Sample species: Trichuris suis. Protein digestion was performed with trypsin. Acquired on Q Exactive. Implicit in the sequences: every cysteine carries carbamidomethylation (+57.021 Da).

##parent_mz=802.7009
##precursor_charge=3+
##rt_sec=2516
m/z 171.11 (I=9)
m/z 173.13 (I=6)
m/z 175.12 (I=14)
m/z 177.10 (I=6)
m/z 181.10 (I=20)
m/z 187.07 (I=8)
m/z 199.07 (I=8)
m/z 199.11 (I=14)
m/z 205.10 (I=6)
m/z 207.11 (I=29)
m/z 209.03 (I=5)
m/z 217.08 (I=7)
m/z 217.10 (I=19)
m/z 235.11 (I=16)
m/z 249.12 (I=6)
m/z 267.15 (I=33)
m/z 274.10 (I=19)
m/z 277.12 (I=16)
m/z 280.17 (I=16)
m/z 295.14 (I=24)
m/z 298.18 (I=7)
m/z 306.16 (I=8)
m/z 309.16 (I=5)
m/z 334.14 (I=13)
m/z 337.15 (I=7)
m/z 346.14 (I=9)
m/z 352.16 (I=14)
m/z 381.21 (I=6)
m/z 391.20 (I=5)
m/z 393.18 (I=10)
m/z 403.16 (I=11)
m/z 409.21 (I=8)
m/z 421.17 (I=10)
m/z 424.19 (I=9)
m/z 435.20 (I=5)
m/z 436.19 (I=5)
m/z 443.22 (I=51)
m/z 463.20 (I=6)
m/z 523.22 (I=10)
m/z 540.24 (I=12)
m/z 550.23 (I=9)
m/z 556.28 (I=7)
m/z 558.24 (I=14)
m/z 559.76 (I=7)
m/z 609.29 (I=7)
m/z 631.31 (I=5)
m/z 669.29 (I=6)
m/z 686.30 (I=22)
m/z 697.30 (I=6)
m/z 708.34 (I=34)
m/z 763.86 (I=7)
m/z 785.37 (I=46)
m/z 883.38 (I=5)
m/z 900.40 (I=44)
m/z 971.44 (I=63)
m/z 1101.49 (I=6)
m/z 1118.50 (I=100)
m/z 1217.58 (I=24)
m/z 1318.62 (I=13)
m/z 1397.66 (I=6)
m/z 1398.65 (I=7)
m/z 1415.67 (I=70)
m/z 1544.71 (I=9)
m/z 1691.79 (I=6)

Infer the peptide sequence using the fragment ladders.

The precursor ion (m/z 802.7009, charge 3+) has a neutral mass of 2405.081 Da.

y ions read from the C-terminal end; the starting point is water plus a proton (19.018):
y1 175.12: +156.10 = R
y2 306.16: +131.04 = M
y3 443.22: +137.06 = H
y4 558.24: +115.02 = D
y5 686.30: +128.06 = Q
y6 785.37: +99.07 = V
y7 900.40: +115.03 = D
y8 971.44: +71.04 = A
y9 1118.50: +147.06 = F
y10 1217.58: +99.08 = V
y11 1318.62: +101.04 = T
y12 1415.67: +97.05 = P
y13 1544.71: +129.04 = E
y14 1691.79: +147.08 = F
Taking the last y ion from MH+ leaves 714.30 = a gap, left open

We read the b series from the N-terminus, starting from a proton (1.007):
b2 235.11: +234.10 = a gap (could be A + Y, or F + S, or H + P, in either order)
b? 421.17: +186.06 = a gap (could be W, or A + D, or E + G, in either order)

Across the two ladders, b 421.17 to the complement of y 1691.79: 294.14 = a mass that would fit F + F

That gives (234.10 Da)(186.06 Da)(294.14 Da)FEPTVFADVQDHMR; these steps do not settle the rest.

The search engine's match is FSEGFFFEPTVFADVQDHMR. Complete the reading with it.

234.10 Da is FS, whose residues add up to 234.100.
186.06 Da is EG, whose residues add up to 186.064.
294.14 Da is FF, whose residues add up to 294.137.
Peptide mass: 2405.079 Da (calculated).

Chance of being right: 0.99
Matched peaks: y1+ at 175.12 | y2+ at 306.16 | y3+ at 443.22 | y4+ at 558.24 | y5+ at 686.30 | y6+ at 785.37 | y7+ at 900.40 | y8+ at 971.44 | y9+ at 1118.50 | y9++ at 559.76 | y10+ at 1217.58 | y10++ at 609.29 | y11+ at 1318.62 | y12+ at 1415.67 | y12++ at 708.34 | y13+ at 1544.71 | y14+ at 1691.79 | b2+ at 235.11 | b4+ at 421.17 | y7-NH3+ at 883.38 | y12-H2O+ at 1397.66 | y12-NH3+ at 1398.65 | y13-H2O++ at 763.86 | b3-H2O+ at 346.14 | b4-H2O+ at 403.16 | b5-H2O+ at 550.23 | b6-H2O+ at 697.30 | a2+ at 207.11 | a4+ at 393.18 | int PT-CO at 171.11 | int GF-CO at 177.10 | int PT-H2O at 181.10 | int EG at 187.07 | int SE-H2O at 199.07 | int PT at 199.11 | int GF at 205.10 | int SE at 217.08 | int FE-CO at 249.12 | int FF-CO at 267.15 | int SEG at 274.10 | int FE at 277.12 | int PTV-H2O at 280.17 | int FF at 295.14 | int PTV at 298.18 | int EGF at 334.14 | int GFF at 352.16 | int FFE at 424.19 | int PTVFAD at 631.31